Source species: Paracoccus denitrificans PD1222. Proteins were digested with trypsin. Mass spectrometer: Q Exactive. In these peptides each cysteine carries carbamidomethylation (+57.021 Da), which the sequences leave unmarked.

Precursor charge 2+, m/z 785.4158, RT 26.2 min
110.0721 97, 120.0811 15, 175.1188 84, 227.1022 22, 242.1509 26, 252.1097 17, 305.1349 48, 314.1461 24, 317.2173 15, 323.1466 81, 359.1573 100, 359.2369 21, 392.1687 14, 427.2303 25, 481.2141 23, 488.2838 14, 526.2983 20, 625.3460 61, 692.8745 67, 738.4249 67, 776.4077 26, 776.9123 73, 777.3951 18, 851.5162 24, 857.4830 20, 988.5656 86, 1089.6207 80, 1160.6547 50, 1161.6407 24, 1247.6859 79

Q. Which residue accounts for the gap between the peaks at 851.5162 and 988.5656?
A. The gap equals 137.0494 and corresponds to histidine (H), which has a residue mass of 137.0589.

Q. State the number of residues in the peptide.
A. The peptide has 14 residues.

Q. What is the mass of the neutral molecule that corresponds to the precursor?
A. 1568.817 Da [(m/z − 1.00728) × 2].

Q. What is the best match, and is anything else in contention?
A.
#1 ANHSATHLLHEALR: 0.99

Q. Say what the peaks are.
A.
| m/z | ion |
|---|---|
| 175.1188 | y1+ |
| 359.2369 | y3+ |
| 488.2838 | y4+ |
| 625.3460 | y5+ |
| 738.4249 | y6+ |
| 851.5162 | y7+ |
| 988.5656 | y8+ |
| 1089.6207 | y9+ |
| 1160.6547 | y10+ |
| 1247.6859 | y11+ |
| 692.8745 | y12++ |
| 323.1466 | b3+ |
| 481.2141 | b5+ |
| 305.1349 | b3-H2O+ |
| 392.1687 | b4-H2O+ |
| 776.4077 | p-H2O++ |
| 776.9123 | p-NH3++ |
| 252.1097 | internal NH |
| 110.0721 | H immonium |

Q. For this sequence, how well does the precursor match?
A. Since the calculated m/z is 785.4159, the error works out to -0.1 ppm.